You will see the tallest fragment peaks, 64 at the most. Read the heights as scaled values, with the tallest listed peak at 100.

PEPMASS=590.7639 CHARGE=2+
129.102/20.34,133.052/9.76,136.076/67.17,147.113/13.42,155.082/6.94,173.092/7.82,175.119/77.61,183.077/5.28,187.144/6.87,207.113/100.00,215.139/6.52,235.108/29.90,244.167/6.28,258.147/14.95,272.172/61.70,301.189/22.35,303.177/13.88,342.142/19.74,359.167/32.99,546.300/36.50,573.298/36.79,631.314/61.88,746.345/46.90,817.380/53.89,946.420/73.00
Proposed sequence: AYEADAQEQR, near certain
Modified residues: none; Formula: C48H73N15O20; Mass error: -2.0 ppm; Matched intensity: 63%; Backbone bonds with an ion: 6 of 9; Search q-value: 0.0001; Protein match: Defensin-6 (DEFA6, Q01524); Location: 33-42; Precursor neutral mass: 1179.513 Da; Order not fixed by the main ion series: A1-Y2, A6-E8
Marked peaks: 136.076 is Imm-Y; 175.119 is y1; 207.113 is a2; 235.108 is b2; 303.177 is y2; 631.314 is y5; 746.345 is y6; 817.380 is y7; 946.420 is y8

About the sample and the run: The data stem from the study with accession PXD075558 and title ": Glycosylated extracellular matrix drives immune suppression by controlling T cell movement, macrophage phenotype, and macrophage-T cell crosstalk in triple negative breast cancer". Origin (species): Homo sapiens. The digesting enzyme was trypsin. Data acquired on Q Exactive.